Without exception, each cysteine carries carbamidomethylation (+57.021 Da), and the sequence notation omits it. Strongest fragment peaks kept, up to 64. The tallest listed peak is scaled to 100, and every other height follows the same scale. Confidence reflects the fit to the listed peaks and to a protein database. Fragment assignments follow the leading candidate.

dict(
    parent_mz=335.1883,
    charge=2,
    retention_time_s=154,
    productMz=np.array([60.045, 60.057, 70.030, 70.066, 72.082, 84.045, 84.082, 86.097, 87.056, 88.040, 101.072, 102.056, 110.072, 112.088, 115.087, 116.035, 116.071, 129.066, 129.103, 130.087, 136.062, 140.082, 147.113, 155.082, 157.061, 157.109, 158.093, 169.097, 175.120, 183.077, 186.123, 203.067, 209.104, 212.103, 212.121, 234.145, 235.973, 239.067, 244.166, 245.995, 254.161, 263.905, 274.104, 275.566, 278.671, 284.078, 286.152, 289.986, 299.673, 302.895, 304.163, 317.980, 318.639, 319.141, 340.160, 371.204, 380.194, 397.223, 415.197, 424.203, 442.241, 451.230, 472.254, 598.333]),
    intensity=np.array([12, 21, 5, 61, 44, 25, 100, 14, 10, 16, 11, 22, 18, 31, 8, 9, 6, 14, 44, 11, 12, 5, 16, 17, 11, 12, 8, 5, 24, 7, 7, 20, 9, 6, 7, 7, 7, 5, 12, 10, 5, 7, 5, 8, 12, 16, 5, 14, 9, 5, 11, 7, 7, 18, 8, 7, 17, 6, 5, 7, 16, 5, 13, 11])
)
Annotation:
m/z 147.113: y1 +K
m/z 234.145: y2 +S
m/z 371.204: y3 +H
m/z 442.241: y4 +A
m/z 598.333: y6 +GV
m/z 299.673: y6^2+
m/z 129.066: b2 +AG
m/z 129.103: y1-H2O
m/z 130.087: y1-NH3
m/z 101.072: a2
m/z 60.045: S immonium
m/z 72.082: V immonium
m/z 84.082: K-NH3 immonium
m/z 110.072: H immonium
Peptide candidates:
* AGVAHSK | confident
Molecular formula: C28H48N10O9 | Monoisotopic mass: 668.3606 Da | Matched intensity: 35% | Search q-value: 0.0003 | Protein match: Mediator of RNA polymerase II transcription subunit 15 (MED15, Q96RN5) | Taxon: Homo sapiens

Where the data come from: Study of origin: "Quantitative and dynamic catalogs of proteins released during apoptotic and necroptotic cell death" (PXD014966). Sampled organism(s): Homo sapiens. Sample details: time: 7 h; method: label-free. Proteins were subjected to digestion with trypsin. Fragmentation method: HCD.